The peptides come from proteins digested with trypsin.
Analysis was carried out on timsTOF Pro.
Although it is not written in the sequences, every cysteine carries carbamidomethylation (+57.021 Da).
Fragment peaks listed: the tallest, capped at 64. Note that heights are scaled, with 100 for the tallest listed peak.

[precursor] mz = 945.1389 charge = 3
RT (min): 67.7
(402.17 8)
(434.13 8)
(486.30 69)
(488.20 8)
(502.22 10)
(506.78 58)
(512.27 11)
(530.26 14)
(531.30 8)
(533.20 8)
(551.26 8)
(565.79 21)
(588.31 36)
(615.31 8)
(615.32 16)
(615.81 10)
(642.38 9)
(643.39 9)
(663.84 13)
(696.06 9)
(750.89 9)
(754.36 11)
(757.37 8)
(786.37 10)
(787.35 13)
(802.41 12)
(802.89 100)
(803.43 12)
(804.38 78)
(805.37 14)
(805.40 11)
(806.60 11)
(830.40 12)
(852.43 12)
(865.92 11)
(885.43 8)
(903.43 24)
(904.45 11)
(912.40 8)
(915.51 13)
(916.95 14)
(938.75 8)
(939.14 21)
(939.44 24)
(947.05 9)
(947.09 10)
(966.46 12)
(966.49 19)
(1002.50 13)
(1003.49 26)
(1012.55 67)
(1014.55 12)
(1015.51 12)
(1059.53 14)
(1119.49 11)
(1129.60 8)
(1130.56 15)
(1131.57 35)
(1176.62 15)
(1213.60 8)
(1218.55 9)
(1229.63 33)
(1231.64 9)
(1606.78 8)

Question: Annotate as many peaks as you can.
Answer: 486.30 = y(4), 642.38 = y(6) +GV, 802.41 = y(7) +C, 915.51 = y(8) +I, 1012.55 = y(9) +P, 506.78 = y(9)^2, 588.31 = y(10)^2 +Y, 754.36 = y(13)^2 +ATC, 802.89 = y(14)^2 +P, 852.43 = y(15)^2 +V, 1015.51 = y(19)^2, 804.38 = b(8), 903.43 = b(9) +V, 1002.50 = b(10) +V, 1059.53 = b(11) +G, 1130.56 = b(12) +A, 1229.63 = b(13) +V, 488.20 = b(5)-H2O, 786.37 = b(8)-H2O, 787.35 = b(8)-NH3, 885.43 = b(9)-H2O, 939.14 = parent-H2O^3

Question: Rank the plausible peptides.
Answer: TTSSEINAVVGAVPATCYPICGVPTIR 99%

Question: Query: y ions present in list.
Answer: y4, y6, y7, y8, y9, y10, y13, y14, y15 and y19.

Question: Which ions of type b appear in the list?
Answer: b8, b9, b10, b11, b12 and b13.